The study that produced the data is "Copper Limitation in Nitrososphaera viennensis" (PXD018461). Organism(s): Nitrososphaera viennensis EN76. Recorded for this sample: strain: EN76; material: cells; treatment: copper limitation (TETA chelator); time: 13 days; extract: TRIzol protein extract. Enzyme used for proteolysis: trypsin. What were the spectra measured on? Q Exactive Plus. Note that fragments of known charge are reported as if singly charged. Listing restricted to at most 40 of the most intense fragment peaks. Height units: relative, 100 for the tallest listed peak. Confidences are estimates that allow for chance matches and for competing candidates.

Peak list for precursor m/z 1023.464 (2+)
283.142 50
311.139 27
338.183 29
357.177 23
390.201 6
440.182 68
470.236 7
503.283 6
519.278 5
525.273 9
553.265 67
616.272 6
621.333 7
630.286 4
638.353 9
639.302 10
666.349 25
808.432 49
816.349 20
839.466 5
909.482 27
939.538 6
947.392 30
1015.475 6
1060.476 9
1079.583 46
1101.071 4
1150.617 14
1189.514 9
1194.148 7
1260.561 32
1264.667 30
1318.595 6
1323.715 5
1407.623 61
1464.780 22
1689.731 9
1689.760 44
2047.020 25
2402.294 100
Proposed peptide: LENPGQFAEIMAEYDYR
ID confidence: very high, 99%
Elemental formula: C91H132N22O30S
Monoisotopic mass: 2044.9200 Da
Intensity explained: 35%
Backbone bonds with an ion: 9 of 16
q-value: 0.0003
Order not fixed by the main ion series: L1-N3, P4-Q6, A12-E13, Y14-D15, Y16-R17
Labelled peaks: y2 +YR = 338.183, y4 +YD = 616.272, y6 +AE = 816.349, y7 +M = 947.392, y8 +I = 1060.476, y9 +E = 1189.514, y10 +A = 1260.561, y11 +F = 1407.623, y14 +PGQ = 1689.760, b3 +LEN = 357.177, b6 +PGQ = 639.302, int(PGQ) = 283.142, int(PGQFAE) = 630.286